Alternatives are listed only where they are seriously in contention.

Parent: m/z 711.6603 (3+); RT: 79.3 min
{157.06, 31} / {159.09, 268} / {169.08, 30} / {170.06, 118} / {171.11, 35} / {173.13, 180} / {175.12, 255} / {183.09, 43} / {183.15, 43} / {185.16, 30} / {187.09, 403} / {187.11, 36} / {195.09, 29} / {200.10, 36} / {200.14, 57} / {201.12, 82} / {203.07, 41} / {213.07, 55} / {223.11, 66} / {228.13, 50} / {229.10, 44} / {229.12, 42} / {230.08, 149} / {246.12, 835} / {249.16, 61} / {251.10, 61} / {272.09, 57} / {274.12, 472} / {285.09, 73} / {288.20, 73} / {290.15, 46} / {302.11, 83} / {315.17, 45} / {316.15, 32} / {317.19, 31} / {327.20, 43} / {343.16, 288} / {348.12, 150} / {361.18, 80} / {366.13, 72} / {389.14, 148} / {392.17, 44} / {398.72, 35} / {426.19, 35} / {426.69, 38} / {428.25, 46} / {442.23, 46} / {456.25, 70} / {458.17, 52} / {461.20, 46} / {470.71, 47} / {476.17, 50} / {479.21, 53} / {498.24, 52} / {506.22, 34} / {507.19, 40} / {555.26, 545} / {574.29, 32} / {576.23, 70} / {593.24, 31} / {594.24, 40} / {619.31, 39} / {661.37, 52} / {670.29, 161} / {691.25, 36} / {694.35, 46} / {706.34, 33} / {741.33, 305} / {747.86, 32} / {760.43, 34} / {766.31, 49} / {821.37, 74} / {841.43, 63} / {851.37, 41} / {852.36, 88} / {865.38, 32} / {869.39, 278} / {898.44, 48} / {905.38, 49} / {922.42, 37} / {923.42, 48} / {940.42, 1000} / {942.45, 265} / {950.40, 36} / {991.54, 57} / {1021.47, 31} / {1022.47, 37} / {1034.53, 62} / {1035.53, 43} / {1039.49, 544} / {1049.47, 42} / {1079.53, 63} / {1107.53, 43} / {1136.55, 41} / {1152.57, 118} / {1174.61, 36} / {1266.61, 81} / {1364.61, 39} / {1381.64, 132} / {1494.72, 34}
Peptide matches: {"SWDSYLDNLVAQADGHADR": "confident, 99%"}
Theoretical neutral mass: 2131.9559 Da
Explained intensity: 70%
Bonds covered: 17 of 18
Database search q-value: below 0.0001
Protein's organism: Dreissena polymorpha
Neutral mass: 2131.959 Da
Residues the ladder does not order: S1-W2
Peaks accounted for: 940.42 y9+; 246.12 a2+; 555.26 y5+; 1039.49 y10+; 274.12 b2+; 741.33 y7+; 343.16 internal-LDN; 869.39 y8+; 159.09 imm W; 175.12 y1+; 670.29 y6+; 348.12 internal-DSY-H2O; 230.08 internal-DN; 389.14 b3+; 1381.64 y13+; 1152.57 y11+; 852.36 y8-NH3+; 302.11 internal-WD; 201.12 internal-LD-CO; 1266.61 y12+; 361.18 y3+; 366.13 internal-DSY; 456.25 internal-LDNL; 223.11 internal-SY-CO; 251.10 internal-SY; 200.14 internal-NL-CO; 479.21 internal-DSYL; 458.17 b4-H2O+; 498.24 y4+; 228.13 internal-NL; 476.17 b4+; 470.71 y9++; 290.15 y2+; 442.23 internal-DNLV; 327.20 internal-NLV; 229.12 internal-LD; 203.07 internal-DS; 851.37 y8-H2O+; 1364.61 y13-NH3+; 426.69 y8-NH3++; 922.42 b17++; 1022.47 y10-NH3+; 200.10 internal-AQ; 426.19 y8-H2O++; 171.11 internal-VA; 1494.72 y14+; 747.86 y14++; 1021.47 y10-H2O+; 195.09 internal-GH

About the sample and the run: The sample was taken from Dreissena polymorpha. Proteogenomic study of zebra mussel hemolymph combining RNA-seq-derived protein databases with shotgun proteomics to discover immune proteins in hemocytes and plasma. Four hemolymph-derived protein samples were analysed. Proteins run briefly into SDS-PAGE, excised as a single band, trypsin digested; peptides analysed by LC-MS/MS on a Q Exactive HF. Proteolysis: trypsin.